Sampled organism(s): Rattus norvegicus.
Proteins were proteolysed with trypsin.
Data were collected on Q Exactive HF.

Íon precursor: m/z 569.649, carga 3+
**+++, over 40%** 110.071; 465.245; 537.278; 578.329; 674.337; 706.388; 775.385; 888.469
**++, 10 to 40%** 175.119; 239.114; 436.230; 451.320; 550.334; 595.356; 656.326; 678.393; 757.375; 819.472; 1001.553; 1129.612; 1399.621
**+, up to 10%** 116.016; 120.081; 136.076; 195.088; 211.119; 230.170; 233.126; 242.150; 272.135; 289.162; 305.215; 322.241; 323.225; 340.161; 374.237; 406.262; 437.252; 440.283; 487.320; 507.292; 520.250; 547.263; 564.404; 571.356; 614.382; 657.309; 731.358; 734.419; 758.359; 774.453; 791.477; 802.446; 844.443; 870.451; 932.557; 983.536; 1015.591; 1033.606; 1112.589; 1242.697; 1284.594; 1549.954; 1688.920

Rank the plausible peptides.
1. [TMTpro]-C[Carbamidomethyl]LQLLTHTFNR, very strong

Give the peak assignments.
175.119 y1
289.162 y2
436.230 y3
537.278 y4
674.337 y5
775.385 y6
888.469 y7
1001.553 y8
1129.612 y9
1242.697 y10
465.245 b1
578.329 b2
706.388 b3
819.472 b4
932.557 b5
1033.606 b6
272.135 y2-NH3
520.250 y4-NH3
656.326 y5-H2O
657.309 y5-NH3
757.375 y6-H2O
758.359 y6-NH3
870.451 y7-H2O
983.536 y8-H2O
1112.589 y9-NH3
802.446 b4-NH3
1015.591 b6-H2O
437.252 a1
550.334 a2
678.393 a3
791.477 a4
211.119 int TH-CO
239.114 int TH
242.150 int LQ
340.161 int THT
110.071 imm(H)
120.081 imm(F)
305.215 intact tag

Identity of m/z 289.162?
At m/z 289.162: y2, corresponding to the last 2 residues (NR), charge 1+.